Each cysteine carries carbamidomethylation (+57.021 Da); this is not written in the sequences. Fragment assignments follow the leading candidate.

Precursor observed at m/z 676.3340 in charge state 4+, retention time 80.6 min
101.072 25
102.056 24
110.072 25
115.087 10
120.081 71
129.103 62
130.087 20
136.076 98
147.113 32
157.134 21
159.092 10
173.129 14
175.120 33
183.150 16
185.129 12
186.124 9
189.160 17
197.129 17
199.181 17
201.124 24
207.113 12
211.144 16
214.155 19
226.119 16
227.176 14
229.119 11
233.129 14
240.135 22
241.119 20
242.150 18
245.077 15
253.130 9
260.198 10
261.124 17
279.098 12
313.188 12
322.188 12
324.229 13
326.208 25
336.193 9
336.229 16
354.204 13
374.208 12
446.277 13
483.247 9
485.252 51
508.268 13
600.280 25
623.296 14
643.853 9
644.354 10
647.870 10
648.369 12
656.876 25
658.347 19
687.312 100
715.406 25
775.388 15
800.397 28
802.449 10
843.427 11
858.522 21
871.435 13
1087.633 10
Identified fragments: 175.120: y1 | 322.188: y2 | 485.252: y3 | 600.280: y4 | 687.312: y5 | 800.397: y6 | 871.435: y7 | 242.150: b2 | 313.188: b3 | 843.427: b14-NH3^2 | 101.072: a1 | 214.155: a2 | 157.134: int(LA-CO) | 173.129: int(IS-CO) | 185.129: int(LA) | 201.124: int(IS) | 245.077: int(DE) | 279.098: int(YD) | 102.056: imm(E) | 110.072: imm(H) | 120.081: imm(F) | 136.076: imm(Y)
Best hit: QLALK(gg)AFTHTAQYDEAISDYFR, very likely, 90%
Cleavages seen: 9 of 21; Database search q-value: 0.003; From protein: Bifunctional purine biosynthesis protein ATIC (ATIC, P31939); Protein positions: 173-194; Observed mass: 2701.307 Da; Residues the ladder does not order: Q1-L2, L4-E15

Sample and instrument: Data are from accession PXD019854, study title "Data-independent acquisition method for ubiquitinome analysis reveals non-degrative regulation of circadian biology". The sample is from Homo sapiens. Sample details: strain: U2OS; material: cells; treatment: MG132 (proteasome inhibitor); dose: 10 µM; time: 4 h; medium: DMEM with 10% fetal bovine serum; extract: diGly (K-ε-GG) antibody enrichment; fraction: pool P1. Enzymatic digestion was performed using trypsin. Fragmentation was carried out by HCD, with Q Exactive as the instrument.